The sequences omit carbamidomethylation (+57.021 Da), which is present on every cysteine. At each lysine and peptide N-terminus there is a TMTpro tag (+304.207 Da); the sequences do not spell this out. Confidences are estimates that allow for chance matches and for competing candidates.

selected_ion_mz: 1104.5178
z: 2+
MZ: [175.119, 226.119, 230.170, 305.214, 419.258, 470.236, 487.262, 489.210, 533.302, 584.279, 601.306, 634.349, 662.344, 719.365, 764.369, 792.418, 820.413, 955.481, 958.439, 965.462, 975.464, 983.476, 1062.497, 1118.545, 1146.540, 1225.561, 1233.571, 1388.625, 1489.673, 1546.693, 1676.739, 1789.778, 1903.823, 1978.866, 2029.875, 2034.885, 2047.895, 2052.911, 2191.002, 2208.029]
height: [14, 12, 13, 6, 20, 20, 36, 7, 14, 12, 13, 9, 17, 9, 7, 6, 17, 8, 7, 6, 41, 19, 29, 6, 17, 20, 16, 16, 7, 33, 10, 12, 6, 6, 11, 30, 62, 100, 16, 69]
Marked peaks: y1 +R (175.119), y4 +PQS (487.262), y5 +N (601.306), y6 +Y (764.369), y8 +PN (975.464), y9 +S (1062.497), y10 +Y (1225.561), y11 +Y (1388.625), y12 +T (1489.673), y13 +G (1546.693), y15 +NE (1789.778), b1 +N (419.258), b2 +N (533.302), b3 +E (662.344), b4 +G (719.365), b5 +T (820.413), b6 +Y (983.476), b7 +Y (1146.540), b8 +S (1233.571), y4-NH3 (470.236), y5-NH3 (584.279), y8-NH3 (958.439), b6-H2O (965.462), a3 (634.349), a5 (792.418), a6 (955.481), a7 (1118.545), parent (2208.029), internal PQ (226.119), internal PNYN (489.210), intact tag (305.214)
Shortlist: {"NNEGTYYSPNYNPQSR": "99%"}
Modified residues: only the fixed ones | Formula: C89[13C]7H139N25[15N]2O33 | Calculated monoisotopic mass: 2207.0204 Da | Error: +0.3 ppm | Share of listed intensity explained: 67% | Organism: Homo sapiens | Order not shown by the fragments: P9-N10, P13-S15

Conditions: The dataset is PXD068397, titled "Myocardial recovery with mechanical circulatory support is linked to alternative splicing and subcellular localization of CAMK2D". The sample comes from Homo sapiens. The study seeks molecular signatures of myocardial recovery (reverse remodeling) after left ventricular assist device support in heart failure. Paired pre- and post-LVAD myocardial samples from responders and non-responders, plus non-failing control hearts, were profiled by RNA-seq and TMT proteomics and phosphoproteomics, with follow-up in rodent cardiomyocytes and engineered heart tissues. Digest: trypsin. Which instrument? Q Exactive HF-X. Fragment peaks have been charge-reduced to 1+ wherever their charge could be determined.